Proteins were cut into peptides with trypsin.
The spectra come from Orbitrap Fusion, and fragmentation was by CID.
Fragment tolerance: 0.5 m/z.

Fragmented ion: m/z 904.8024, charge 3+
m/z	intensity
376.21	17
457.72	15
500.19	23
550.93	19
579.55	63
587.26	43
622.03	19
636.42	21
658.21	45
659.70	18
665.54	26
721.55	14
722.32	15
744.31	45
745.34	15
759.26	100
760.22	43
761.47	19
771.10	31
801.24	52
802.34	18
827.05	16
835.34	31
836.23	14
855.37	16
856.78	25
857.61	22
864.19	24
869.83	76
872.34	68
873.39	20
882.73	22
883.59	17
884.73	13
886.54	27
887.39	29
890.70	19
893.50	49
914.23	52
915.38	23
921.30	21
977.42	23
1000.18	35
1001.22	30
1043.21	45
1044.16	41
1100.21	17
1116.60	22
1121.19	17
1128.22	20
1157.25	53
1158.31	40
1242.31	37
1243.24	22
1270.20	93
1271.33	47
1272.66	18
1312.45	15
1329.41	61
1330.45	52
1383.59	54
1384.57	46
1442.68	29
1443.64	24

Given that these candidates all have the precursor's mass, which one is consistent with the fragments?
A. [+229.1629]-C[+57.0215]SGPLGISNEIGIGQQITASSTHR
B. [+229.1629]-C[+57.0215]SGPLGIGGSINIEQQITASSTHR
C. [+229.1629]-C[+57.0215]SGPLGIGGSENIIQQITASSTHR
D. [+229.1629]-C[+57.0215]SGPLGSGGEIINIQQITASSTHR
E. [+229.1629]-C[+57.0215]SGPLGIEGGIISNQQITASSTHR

Answer E: [+229.1629]-C[+57.0215]SGPLGIEGGIISNQQITASSTHR. b and y ions that find a matching peak: 12 for A, 10 for B, 10 for C, 10 for D and 22 for E.

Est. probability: 99%
Fragment matches: 759.26 (y7), 872.34 (y8), 1329.41 (y12), 1383.59 (b12), 1157.25 (b10), 801.24 (b6), 1330.45 (y12 isotope), 914.23 (b7), 1384.57 (b12 isotope), 658.21 (y6), 744.31 (b5), 1043.21 (b8), 760.22 (y7 isotope), 587.26 (y5), 1158.31 (b10 isotope), 1242.31 (y11), 1000.18 (y9), 835.34 (y16++), 1442.68 (y13), 665.54 (y12++), 856.78 (b15++), 1443.64 (y13 isotope), 500.19 (y4), 977.42 (b17++), 915.38 (b7 isotope), 1243.24 (y11 isotope), 921.30 (b16++), 1128.22 (y10), 873.39 (y8 isotope), 802.34 (b6 isotope), 1100.21 (b9), 457.72 (b7++), 745.34 (b5 isotope), 722.32 (y13++), 1312.45 (y12-NH3)